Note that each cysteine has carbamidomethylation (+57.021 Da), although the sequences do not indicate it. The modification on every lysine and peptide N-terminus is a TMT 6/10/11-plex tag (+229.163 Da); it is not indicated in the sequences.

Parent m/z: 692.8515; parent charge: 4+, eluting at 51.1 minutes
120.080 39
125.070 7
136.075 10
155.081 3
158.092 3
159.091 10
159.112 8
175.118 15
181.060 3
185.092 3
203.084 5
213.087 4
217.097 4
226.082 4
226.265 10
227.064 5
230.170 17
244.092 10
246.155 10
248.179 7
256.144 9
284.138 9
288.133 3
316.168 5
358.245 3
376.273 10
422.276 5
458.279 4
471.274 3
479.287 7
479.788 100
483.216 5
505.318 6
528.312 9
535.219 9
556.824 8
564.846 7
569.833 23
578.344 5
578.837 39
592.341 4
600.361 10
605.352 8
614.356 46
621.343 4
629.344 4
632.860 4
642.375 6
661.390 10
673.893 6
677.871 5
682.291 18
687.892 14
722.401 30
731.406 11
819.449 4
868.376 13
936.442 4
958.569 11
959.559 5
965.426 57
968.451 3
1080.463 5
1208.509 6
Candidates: {"KGAQDPTAFSVQDPWFCEAR": "99%"}
Modified residues: only the fixed ones
Share of listed intensity explained: 72%
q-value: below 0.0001
Precursor neutral mass: 2767.377 Da
Stretches of unproven order: K1-A3, Q12-D13, F16-E18
Peak labels:
120.080  imm(F)
158.092  y1-17
159.091  imm(W)
175.118  y1
185.092  internal DP-28
213.087  internal DP
230.170  tag ion
244.092  internal QD
246.155  y2
256.144  internal PW-28
284.138  internal PW
358.245  b3^2
422.276  b4^2
471.274  b5-17^2
479.788  b5^2
483.216  y7^2
528.312  b6^2
569.833  b7-18^2
578.837  b7^2
605.352  b8-18^2
614.356  b8^2
682.291  y5
687.892  b9^2
722.401  b10-18^2
731.406  b10^2
868.376  y6
958.569  b5
965.426  y7
1208.509  y9

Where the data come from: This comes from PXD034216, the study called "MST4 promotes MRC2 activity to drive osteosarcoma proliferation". Source organism: Homo sapiens. Proteolytic enzyme: trypsin. Instrument: Orbitrap Fusion, HCD.